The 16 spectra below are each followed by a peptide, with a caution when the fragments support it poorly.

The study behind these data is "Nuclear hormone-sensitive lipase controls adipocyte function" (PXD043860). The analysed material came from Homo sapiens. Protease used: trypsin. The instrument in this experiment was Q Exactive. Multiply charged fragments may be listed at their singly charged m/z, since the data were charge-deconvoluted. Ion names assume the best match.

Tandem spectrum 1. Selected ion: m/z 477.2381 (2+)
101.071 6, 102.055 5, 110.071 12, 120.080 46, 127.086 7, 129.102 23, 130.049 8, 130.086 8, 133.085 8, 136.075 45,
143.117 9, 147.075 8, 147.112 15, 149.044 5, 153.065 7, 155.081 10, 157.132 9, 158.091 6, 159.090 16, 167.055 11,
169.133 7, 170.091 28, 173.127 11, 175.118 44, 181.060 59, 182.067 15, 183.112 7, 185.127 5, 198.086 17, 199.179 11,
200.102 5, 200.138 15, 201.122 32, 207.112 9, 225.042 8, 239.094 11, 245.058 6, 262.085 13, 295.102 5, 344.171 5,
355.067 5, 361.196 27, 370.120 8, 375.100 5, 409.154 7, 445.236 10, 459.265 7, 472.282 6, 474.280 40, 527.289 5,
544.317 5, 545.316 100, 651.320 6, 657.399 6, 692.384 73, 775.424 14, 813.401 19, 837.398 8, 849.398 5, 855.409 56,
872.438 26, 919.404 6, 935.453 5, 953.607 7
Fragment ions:
* 175.118 = y(1) +R
* 361.196 = y(2) +W
* 474.280 = y(3) +I
* 545.316 = y(4) +A
* 692.384 = y(5) +F
* 262.085 = b(2) +NM[+15.9949]
* 409.154 = b(3) +F
* 158.091 = y(1)-NH3
* 344.171 = y(2)-NH3
* 775.424 = y(6)-CH4SO
* 198.086 = b(2)-CH4SO
* 245.058 = b(2)-NH3
* 445.236 = parent-CH4SO^2+
* 120.080 = immonium F
* 159.090 = immonium W
Likeliest peptide: NM[+15.9949]FAIWR (confident)
Formula: C44H64N12O10S
Intensity explained: 41%

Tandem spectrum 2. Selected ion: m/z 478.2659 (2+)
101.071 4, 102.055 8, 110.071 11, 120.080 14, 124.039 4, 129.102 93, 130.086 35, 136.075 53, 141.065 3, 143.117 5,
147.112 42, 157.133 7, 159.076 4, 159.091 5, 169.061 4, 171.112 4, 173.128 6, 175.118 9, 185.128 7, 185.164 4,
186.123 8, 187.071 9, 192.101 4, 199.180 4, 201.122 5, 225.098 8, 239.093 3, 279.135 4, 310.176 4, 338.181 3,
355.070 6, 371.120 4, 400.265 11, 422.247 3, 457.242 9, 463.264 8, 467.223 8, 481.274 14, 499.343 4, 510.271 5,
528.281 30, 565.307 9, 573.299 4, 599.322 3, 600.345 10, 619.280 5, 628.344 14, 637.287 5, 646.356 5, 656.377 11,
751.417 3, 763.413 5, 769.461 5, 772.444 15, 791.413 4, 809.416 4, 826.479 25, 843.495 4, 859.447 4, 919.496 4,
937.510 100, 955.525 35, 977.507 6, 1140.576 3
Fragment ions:
* 147.112 = y(1) +K
* 310.176 = y(2) +Y
* 457.242 = y(3) +F
* 528.281 = y(4) +A
* 656.377 = y(5) +K
* 769.461 = y(6) +L
* 826.479 = y(7) +G
* 187.071 = b(2) +EG
* 646.356 = b(6)
* 809.416 = b(7) +Y
* 129.102 = y(1)-H2O
* 130.086 = y(1)-NH3
* 510.271 = y(4)-H2O
* 169.061 = b(2)-H2O
* 481.274 = b(5)-H2O
* 628.344 = b(6)-H2O
* 791.413 = b(7)-H2O
* 102.055 = a(1)
* 159.076 = a(2)
* 955.525 = parent
* 120.080 = immonium F
* 136.075 = immonium Y
Likeliest peptide: EGLKAFYK (confident)
Formula: C46H70N10O12
Intensity explained: 56%

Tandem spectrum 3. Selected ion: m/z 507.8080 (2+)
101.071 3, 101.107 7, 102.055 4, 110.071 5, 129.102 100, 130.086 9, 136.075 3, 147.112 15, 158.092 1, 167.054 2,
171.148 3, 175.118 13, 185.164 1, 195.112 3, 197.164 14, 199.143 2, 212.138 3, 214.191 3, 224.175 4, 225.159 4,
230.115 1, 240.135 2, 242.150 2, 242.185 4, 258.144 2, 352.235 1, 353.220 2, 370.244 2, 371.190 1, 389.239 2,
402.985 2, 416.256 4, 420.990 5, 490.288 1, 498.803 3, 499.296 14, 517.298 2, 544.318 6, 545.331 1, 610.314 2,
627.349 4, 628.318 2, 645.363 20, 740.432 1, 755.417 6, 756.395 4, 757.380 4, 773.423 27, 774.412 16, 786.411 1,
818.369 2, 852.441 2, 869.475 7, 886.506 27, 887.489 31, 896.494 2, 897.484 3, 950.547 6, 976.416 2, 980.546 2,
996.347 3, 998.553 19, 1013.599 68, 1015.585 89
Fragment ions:
* 175.118 = y(1) +R
* 416.256 = y(3) +LQ
* 544.318 = y(4) +Q
* 645.363 = y(5) +T
* 773.423 = y(6) +Q
* 886.506 = y(7) +I
* 242.185 = b(2) +KI
* 370.244 = b(3) +Q
* 158.092 = y(1)-NH3
* 627.349 = y(5)-H2O
* 755.417 = y(6)-H2O
* 756.395 = y(6)-NH3
* 869.475 = y(7)-NH3
* 224.175 = b(2)-H2O
* 225.159 = b(2)-NH3
* 352.235 = b(3)-H2O
* 353.220 = b(3)-NH3
* 101.107 = a(1)
* 214.191 = a(2)
* 498.803 = parent-H2O^2+
* 101.071 = immonium Q
Likeliest peptide: KIQTQLQR (confident)
Formula: C43H79N15O13
Intensity explained: 25%

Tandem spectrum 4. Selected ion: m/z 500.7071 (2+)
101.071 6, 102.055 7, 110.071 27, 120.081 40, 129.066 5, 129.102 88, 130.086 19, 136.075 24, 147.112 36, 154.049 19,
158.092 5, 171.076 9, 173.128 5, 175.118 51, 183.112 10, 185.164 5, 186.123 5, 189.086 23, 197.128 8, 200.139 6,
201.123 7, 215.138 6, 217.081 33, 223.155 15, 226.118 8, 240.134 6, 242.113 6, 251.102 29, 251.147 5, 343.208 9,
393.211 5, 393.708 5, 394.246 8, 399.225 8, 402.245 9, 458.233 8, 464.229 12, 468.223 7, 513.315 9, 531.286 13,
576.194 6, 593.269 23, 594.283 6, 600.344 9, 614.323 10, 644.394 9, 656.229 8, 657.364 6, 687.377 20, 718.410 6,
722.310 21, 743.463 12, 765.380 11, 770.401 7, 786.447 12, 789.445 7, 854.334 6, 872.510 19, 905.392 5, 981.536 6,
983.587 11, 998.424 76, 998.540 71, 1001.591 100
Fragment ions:
* 175.118 = y(1) +R
* 464.229 = y(4) +MAS
* 593.269 = y(5) +E
* 722.310 = y(6) +E
* 158.092 = y(1)-NH3
* 251.102 = a(2)
* 102.055 = immonium E
* 136.075 = immonium Y
Likeliest peptide: DYEEMASR (confident)
Formula: C40H61N11O17S
Intensity explained: 16%

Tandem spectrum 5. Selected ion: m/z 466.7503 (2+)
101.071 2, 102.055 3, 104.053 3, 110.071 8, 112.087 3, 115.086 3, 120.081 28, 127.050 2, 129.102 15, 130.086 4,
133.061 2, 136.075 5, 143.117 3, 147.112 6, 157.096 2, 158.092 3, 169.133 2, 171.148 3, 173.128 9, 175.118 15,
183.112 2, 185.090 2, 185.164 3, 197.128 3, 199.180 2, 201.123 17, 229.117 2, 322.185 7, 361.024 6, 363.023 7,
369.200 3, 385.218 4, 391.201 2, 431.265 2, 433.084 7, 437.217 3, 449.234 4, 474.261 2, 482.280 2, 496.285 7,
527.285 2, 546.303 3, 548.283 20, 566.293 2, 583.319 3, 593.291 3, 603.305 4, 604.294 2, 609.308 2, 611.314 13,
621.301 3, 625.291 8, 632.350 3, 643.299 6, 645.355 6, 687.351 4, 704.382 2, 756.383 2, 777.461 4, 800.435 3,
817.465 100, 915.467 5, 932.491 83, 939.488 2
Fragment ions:
* 175.118 = y(1) +R
* 322.185 = y(2) +F
* 548.283 = y(4) +PE
* 704.382 = y(5) +R
* 817.465 = y(6) +I
* 229.117 = b(2) +DI
* 385.218 = b(3) +R
* 611.314 = b(5) +PE
* 158.092 = y(1)-NH3
* 687.351 = y(5)-NH3
* 800.435 = y(6)-NH3
* 201.123 = a(2)
* 583.319 = a(5)
* 932.491 = parent
* 496.285 = int. IRPE
* 102.055 = immonium E
* 112.087 = immonium R-NH3
* 120.081 = immonium F
Likeliest peptide: DIRPEFR (confident)
Formula: C41H65N13O12
Intensity explained: 64%

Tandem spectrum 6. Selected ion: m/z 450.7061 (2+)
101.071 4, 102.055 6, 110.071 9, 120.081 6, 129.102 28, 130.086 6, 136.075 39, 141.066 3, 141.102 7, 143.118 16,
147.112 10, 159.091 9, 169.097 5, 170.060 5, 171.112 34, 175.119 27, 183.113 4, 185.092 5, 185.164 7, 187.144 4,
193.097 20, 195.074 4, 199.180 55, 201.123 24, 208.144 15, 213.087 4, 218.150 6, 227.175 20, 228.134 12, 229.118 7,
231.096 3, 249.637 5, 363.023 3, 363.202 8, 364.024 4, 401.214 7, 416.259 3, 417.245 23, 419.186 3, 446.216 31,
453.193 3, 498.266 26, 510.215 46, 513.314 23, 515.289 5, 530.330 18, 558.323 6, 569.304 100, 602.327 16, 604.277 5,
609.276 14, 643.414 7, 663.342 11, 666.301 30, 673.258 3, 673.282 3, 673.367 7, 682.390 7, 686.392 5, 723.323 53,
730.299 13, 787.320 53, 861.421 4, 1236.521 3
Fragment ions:
* 175.119 = y(1) +R
* 453.193 = y(3) +MM[+15.9949]
* 510.215 = y(4) +G
* 673.282 = y(5) +Y
* 730.299 = y(6) +G
* 787.320 = y(7) +G
* 171.112 = b(2) +LG
* 228.134 = b(3) +G
* 446.216 = y(4)-CH4SO
* 609.276 = y(5)-CH4SO
* 666.301 = y(6)-CH4SO
* 723.323 = y(7)-CH4SO
* 143.118 = a(2)
* 136.075 = immonium Y
Likeliest peptide: LGGYGMM[+15.9949]R (tentative); LGGYGM[+15.9949]MR (tentative)

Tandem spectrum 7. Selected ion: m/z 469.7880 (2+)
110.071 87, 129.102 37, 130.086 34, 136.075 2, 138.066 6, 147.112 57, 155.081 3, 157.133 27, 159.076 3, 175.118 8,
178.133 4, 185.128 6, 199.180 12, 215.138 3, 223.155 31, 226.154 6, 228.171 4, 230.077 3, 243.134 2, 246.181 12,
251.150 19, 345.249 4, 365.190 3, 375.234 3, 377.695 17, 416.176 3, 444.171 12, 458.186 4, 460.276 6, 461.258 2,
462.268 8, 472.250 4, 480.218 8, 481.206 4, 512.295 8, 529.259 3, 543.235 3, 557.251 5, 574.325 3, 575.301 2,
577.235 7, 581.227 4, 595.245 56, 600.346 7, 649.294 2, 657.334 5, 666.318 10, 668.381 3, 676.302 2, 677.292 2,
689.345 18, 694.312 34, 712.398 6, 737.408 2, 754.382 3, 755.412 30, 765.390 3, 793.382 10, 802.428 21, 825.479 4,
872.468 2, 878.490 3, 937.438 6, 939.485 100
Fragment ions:
* 147.112 = y(1) +K
* 712.398 = y(6)
* 825.479 = y(7) +L
* 129.102 = y(1)-H2O
* 130.086 = y(1)-NH3
* 226.154 = y(2)-H2O
* 199.180 = a(2)
Likeliest peptide: LLDQPKPK (fairly confident)
Formula: C43H75N11O12
Intensity explained: 19%

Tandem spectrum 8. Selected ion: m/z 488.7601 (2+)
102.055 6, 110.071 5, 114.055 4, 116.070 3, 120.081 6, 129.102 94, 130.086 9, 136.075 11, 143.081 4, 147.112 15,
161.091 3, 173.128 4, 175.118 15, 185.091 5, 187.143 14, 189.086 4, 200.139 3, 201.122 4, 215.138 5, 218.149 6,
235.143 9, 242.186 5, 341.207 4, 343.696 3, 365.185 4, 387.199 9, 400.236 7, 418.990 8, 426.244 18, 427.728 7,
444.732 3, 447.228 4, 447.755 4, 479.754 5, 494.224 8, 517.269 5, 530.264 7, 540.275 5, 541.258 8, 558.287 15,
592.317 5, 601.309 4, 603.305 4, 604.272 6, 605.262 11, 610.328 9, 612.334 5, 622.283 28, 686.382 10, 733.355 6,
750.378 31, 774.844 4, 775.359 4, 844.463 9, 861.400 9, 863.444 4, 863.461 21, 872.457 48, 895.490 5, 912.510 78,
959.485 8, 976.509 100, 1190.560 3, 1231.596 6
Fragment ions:
* 147.112 = y(1) +K
* 218.149 = y(2) +A
* 365.185 = y(3) +M[+15.9949]
* 494.224 = y(4) +E
* 622.283 = y(5) +Q
* 750.378 = y(6) +K
* 863.461 = y(7) +L
* 114.055 = b(1) +[+42.0106]-A
* 612.334 = b(5)
* 129.102 = y(1)-H2O
* 130.086 = y(1)-NH3
* 200.139 = y(2)-H2O
* 201.122 = y(2)-NH3
* 558.287 = y(5)-CH4SO
* 604.272 = y(5)-H2O
* 605.262 = y(5)-NH3
* 686.382 = y(6)-CH4SO
* 733.355 = y(6)-NH3
* 479.754 = parent-H2O^2+
* 976.509 = parent
* 102.055 = immonium E
Likeliest peptide: [+42.0106]-ALKQEM[+15.9949]AK (confident)
Formula: C41H73N11O14S
Intensity explained: 51%

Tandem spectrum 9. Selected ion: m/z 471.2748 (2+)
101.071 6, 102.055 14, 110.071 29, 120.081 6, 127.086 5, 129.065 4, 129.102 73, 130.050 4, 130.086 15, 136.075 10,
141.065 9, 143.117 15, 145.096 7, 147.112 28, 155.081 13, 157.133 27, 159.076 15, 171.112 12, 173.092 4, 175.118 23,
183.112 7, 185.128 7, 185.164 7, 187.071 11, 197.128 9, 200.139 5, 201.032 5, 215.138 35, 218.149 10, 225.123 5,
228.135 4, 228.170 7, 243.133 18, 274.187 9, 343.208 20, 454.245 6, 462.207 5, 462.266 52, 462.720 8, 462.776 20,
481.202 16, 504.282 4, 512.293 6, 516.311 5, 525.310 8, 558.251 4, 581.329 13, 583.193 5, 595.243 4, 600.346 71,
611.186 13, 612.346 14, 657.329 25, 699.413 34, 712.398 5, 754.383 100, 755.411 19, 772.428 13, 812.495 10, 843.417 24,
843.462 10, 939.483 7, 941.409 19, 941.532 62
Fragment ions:
* 175.118 = y(1) +R
* 343.208 = y(3) +PA
* 600.346 = y(5) +KE
* 699.413 = y(6) +V
* 812.495 = y(7) +L
* 243.133 = b(2) +EL
* 225.123 = b(2)-H2O
* 581.329 = b(5)-H2O
* 102.055 = a(1)
* 215.138 = a(2)
* 462.266 = parent-H2O^2+
Likeliest peptide: ELVKEPAR (confident)
Formula: C41H72N12O13
Intensity explained: 28%

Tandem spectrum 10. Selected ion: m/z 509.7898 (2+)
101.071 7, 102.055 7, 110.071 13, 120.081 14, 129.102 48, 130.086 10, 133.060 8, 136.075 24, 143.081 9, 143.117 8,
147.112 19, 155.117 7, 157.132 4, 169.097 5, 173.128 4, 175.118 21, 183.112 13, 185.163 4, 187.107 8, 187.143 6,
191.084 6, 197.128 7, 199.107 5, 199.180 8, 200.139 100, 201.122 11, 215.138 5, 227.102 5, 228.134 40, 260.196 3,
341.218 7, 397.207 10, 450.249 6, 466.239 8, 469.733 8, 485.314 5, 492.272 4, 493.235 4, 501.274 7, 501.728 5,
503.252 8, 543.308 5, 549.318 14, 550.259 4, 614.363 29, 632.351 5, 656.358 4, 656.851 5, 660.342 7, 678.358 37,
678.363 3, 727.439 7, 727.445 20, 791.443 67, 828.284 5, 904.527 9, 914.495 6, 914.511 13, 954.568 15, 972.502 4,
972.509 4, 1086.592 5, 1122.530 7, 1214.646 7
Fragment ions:
* 147.112 = y(1) +K
* 450.249 = y(3) +M[+15.9949]R
* 549.318 = y(4) +V
* 678.358 = y(5) +E
* 791.443 = y(6) +I
* 904.527 = y(7) +L
* 228.134 = b(2) +NL
* 341.218 = b(3) +I
* 129.102 = y(1)-H2O
* 130.086 = y(1)-NH3
* 614.363 = y(5)-CH4SO
* 727.445 = y(6)-CH4SO
* 200.139 = a(2)
* 501.274 = parent-NH3^2+
* 102.055 = immonium E
Likeliest peptide: NLIEVM[+15.9949]RK (confident)
Formula: C43H79N13O13S
Intensity explained: 54%

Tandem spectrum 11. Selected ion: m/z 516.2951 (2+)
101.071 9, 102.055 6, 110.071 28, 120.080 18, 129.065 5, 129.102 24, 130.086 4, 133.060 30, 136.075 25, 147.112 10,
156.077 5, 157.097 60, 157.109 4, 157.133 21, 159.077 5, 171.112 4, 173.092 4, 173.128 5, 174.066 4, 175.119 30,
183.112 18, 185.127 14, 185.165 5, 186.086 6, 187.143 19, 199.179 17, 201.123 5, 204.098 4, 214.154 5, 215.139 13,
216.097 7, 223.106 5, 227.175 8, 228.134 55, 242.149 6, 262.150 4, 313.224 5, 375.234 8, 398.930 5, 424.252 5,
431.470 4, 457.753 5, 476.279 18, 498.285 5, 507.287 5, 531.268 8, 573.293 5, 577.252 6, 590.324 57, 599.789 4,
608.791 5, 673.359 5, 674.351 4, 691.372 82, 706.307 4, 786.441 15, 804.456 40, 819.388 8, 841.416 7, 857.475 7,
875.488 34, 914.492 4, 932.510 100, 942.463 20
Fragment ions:
* 175.119 = y(1) +R
* 262.150 = y(2) +S
* 375.234 = y(3) +L
* 476.279 = y(4) +T
* 590.324 = y(5) +N
* 691.372 = y(6) +T
* 804.456 = y(7) +L
* 875.488 = y(8) +A
* 932.510 = y(9) +G
* 157.097 = b(2) +VG
* 228.134 = b(3) +A
* 857.475 = b(9)
* 157.109 = y(1)-H2O
* 573.293 = y(5)-NH3
* 673.359 = y(6)-H2O
* 674.351 = y(6)-NH3
* 786.441 = y(7)-H2O
* 457.753 = y(9)-H2O^2+
* 424.252 = b(5)-H2O
* 129.102 = a(2)
* 507.287 = parent-H2O^2+
* 101.071 = int. GA-CO
* 129.065 = int. GA
* 157.133 = int. AL-CO
* 173.128 = int. LS-CO
* 183.112 = int. LS-H2O
* 185.127 = int. AL
* 187.143 = int. LT-CO
* 201.123 = int. LS
* 215.139 = int. LT
* 216.097 = int. TN
* 242.149 = int. GAL
Likeliest peptide: VGALTNTLSR (confident)
Formula: C43H78N14O15
Intensity explained: 71%

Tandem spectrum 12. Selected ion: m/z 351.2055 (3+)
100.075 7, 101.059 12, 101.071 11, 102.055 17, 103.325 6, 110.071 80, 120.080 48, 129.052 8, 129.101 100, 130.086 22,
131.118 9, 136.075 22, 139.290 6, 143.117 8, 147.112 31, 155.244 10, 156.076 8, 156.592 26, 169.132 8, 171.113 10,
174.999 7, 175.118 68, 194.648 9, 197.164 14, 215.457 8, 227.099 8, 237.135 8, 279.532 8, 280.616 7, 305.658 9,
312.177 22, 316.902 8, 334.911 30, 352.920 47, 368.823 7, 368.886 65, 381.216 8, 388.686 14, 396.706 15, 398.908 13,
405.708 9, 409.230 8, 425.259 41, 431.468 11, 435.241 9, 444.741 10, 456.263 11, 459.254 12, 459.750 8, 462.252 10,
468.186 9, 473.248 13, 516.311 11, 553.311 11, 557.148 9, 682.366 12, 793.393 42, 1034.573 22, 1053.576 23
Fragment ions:
* 175.118 = y(1) +R
* 312.177 = y(2) +H
* 156.592 = y(2)^2+
* 425.259 = y(3) +I
* 553.311 = y(4) +Q
* 682.366 = y(5) +E
* 405.708 = y(6)^2+ +Q
* 462.252 = y(7)^2+ +L
* 793.393 = y(6)-NH3
* 396.706 = y(6)-H2O^2+
* 305.658 = b(5)-NH3^2+
* 101.071 = immonium Q
* 102.055 = immonium E
* 110.071 = immonium H
Likeliest peptide: KLQEQIHR (confident)
Formula: C45H78N16O13
Intensity explained: 34%

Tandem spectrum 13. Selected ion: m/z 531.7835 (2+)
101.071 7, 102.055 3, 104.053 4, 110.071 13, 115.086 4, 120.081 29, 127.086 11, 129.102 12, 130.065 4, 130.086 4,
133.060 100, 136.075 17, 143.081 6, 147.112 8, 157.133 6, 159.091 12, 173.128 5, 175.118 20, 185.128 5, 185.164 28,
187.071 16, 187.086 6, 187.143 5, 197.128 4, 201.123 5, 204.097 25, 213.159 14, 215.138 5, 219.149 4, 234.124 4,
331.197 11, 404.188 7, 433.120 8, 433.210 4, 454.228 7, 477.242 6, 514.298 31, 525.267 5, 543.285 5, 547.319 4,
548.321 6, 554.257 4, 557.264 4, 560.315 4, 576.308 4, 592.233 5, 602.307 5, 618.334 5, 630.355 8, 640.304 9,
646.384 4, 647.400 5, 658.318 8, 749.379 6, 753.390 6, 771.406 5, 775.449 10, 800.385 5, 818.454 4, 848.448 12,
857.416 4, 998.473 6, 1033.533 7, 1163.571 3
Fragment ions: no ion series assigned
Likeliest peptide: unidentified

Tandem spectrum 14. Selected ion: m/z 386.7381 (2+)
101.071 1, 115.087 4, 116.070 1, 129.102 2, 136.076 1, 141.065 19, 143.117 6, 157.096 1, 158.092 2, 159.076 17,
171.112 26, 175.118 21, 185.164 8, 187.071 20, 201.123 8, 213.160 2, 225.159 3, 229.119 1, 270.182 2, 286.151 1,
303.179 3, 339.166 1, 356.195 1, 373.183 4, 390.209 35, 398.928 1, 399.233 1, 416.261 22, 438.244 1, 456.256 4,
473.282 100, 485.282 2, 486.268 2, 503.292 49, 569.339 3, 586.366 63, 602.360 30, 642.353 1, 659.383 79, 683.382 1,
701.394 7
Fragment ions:
* 175.118 = y(1) +R
* 390.209 = y(3) +TN
* 503.292 = y(4) +I
* 602.360 = y(5) +V
* 659.383 = y(6) +G
* 171.112 = b(2) +IG
* 270.182 = b(3) +V
* 158.092 = y(1)-NH3
* 373.183 = y(3)-NH3
* 485.282 = y(4)-H2O
* 486.268 = y(4)-NH3
* 642.353 = y(6)-NH3
* 143.117 = a(2)
* 129.102 = int. GV-CO
* 157.096 = int. GV
* 185.164 = int. VI-CO
* 213.160 = int. VI
Likeliest peptide: IGVITNR (fairly confident)
Formula: C33H61N11O10
Intensity explained: 49%

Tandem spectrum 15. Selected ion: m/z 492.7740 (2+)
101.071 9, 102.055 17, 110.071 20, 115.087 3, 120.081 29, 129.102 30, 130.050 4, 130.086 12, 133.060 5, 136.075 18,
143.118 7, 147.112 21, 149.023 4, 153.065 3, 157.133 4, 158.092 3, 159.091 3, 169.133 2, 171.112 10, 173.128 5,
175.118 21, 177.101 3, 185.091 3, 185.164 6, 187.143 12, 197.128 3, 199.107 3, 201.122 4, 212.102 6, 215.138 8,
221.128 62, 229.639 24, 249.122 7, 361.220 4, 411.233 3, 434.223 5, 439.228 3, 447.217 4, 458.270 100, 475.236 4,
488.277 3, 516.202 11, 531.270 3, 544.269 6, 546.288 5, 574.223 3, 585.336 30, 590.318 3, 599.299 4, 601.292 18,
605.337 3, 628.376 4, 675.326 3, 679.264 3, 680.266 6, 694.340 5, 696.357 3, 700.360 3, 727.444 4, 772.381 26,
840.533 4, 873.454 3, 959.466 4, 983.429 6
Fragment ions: no ion series assigned
Likeliest peptide: unassigned

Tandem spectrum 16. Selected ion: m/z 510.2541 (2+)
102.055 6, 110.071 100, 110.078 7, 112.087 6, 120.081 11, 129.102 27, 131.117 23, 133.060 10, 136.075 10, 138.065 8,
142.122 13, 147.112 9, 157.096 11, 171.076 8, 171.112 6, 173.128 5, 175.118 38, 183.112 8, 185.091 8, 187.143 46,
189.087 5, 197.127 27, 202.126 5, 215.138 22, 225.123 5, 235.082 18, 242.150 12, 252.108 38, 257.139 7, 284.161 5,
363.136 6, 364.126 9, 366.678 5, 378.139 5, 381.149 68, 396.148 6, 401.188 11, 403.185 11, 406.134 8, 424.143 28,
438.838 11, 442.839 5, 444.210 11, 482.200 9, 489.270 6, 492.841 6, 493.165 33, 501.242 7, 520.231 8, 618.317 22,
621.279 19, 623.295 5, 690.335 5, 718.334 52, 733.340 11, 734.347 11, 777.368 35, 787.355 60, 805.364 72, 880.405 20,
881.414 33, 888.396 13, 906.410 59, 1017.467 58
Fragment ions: no ion series assigned
Likeliest peptide: unknown